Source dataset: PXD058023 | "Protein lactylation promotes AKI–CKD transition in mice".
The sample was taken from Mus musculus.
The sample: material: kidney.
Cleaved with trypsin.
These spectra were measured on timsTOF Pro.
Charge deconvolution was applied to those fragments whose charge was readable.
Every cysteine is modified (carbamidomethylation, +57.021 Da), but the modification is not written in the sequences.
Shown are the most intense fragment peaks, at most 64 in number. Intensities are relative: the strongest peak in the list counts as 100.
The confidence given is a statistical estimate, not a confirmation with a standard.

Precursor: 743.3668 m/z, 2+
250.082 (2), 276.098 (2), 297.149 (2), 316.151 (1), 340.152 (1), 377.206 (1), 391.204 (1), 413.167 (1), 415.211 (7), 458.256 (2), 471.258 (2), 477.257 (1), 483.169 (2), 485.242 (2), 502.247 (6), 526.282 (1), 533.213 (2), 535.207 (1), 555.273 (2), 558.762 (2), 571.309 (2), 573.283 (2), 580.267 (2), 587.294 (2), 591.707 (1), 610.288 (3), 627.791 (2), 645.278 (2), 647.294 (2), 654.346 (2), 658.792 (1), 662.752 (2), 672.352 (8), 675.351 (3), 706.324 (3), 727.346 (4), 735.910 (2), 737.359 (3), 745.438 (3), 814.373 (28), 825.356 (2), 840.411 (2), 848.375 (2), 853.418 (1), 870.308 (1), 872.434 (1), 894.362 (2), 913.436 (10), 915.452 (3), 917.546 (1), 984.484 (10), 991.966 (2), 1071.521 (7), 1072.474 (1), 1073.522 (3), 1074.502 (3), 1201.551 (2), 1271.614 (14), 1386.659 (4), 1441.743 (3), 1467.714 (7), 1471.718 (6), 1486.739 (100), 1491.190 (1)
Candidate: VDK(lac)SAVGFDYQGK - 0.90
Modified residues: lactylation on K3
Monoisotopic mass: 1484.7147 Da
Cleavages seen: 7 of 12
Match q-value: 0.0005
Protein match: Src substrate cortactin (Cttn, Q60598)
Residues whose order the peaks leave open: G7-F8, D9-K13
Annotated peaks: b3 (415.211), internal-K(lac)SAV (458.256), b4 (502.247), b5-H2O (555.273), b5 (573.283), y5 (610.288), y11-NH3²⁺ (627.791), b6-H2O (654.346), b6 (672.352), y7 (814.373), y8 (913.436), y9 (984.484), y10 (1071.521), y11 (1271.614), y12 (1386.659)